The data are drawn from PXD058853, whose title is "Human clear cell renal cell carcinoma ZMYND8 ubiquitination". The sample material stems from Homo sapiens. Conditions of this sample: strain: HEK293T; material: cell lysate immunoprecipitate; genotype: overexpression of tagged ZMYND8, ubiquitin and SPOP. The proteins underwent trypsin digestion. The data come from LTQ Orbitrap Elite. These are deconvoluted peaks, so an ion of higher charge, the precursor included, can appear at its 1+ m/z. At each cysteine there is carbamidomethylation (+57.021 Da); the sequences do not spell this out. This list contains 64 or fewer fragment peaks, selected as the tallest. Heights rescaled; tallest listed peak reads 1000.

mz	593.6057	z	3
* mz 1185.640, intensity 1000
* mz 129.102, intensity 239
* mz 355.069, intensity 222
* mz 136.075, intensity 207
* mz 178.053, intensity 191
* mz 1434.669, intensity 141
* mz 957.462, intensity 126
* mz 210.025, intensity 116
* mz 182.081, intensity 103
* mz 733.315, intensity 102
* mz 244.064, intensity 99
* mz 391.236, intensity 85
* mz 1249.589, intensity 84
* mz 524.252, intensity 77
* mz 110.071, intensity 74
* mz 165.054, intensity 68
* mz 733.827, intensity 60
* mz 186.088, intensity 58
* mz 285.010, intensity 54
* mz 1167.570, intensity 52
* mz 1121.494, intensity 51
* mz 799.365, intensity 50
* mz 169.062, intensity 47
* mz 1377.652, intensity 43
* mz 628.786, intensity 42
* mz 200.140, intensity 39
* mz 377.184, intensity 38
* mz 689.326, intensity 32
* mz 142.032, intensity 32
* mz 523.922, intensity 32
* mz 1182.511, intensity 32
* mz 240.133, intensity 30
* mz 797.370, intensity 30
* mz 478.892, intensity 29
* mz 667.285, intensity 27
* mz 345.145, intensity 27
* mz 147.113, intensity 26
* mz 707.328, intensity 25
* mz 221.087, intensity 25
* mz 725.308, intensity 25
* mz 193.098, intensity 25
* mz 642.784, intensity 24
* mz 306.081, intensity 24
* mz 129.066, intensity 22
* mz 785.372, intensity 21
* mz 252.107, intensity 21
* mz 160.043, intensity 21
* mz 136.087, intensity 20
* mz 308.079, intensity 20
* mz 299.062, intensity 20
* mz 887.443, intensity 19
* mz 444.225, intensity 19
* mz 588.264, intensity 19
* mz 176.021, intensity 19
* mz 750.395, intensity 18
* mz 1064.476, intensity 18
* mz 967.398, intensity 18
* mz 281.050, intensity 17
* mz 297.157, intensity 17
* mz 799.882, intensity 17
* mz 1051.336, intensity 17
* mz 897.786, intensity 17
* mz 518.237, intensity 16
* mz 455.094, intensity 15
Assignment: GQKPWSQHYHQGYY
Confidence: very high
Error: -0.5 ppm
Bond coverage: 9 of 13
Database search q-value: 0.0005
Protein's organism: Homo sapiens
Neutral mass: 1777.795 Da
Order not shown by the fragments: G1-Q2, P4-W5, S6-Q7, H8-Y9
Peak annotations: 110.071 is imm. H, 136.075 is imm. Y, 169.062 is b2-NH3, 182.081 is y1, 186.088 is b2, 297.157 is b3-NH3, 345.145 is y2, 667.285 is y5, 689.326 is b11^2, 733.315 is y11^2, 797.370 is y12^2, 799.365 is b13^2, 967.398 is y7, 1182.511 is y9, 1249.589 is b10, 1377.652 is b11, 1434.669 is b12